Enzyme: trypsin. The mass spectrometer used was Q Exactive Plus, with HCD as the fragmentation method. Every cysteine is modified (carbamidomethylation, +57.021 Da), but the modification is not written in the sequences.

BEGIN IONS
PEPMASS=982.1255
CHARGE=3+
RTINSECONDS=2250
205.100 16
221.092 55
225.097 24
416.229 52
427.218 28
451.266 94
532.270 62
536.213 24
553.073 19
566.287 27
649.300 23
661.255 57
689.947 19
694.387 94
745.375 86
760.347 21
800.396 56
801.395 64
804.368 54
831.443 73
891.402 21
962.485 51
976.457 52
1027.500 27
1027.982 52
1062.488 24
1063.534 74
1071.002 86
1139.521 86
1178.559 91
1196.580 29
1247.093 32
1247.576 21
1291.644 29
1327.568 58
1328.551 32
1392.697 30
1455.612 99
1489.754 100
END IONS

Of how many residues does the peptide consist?
Residue count: 25.

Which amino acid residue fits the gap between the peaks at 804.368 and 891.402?
The residue mass of serine (S) is 87.032, which matches the gap of 87.034.

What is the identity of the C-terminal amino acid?
R (arginine).

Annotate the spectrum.
451.266 → y3 +LYR
566.287 → y4 +D
694.387 → y5 +K
831.443 → y6 +H
416.229 → y6^2
962.485 → y7 +M
1063.534 → y8 +T
532.270 → y8^2
1178.559 → y9 +D
1291.644 → y10 +L
1392.697 → y11 +T
1489.754 → y12 +P
745.375 → y12^2
1071.002 → y18^2
1139.521 → y19^2 +H
221.092 → b2 +GY
804.368 → b7
891.402 → b8 +S
1327.568 → b12
1455.612 → b13 +Q
800.396 → y13-18^2
1062.488 → y18-17^2
536.213 → b5-18
649.300 → b6-18
976.457 → precursor-17^3
225.097 → internal HS
427.218 → internal PTLD

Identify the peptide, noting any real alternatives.
#1 GYMTTIHSYTGDQPTLDTMHKDLYR (99%)

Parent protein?
Glyceraldehyde 3-phosphate dehydrogenase (CCNA_03358, A0A0H3CEP3), residues 174 to 198.

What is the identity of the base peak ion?
At m/z 1489.754 the ion is y12, which denotes the last 12 residues (PTLDTMHKDLYR), charge 1+.

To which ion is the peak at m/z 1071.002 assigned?
That's y18^2 at m/z 1071.002, in other words the last 18 residues (SYTGDQPTLDTMHKDLYR), charge 2+.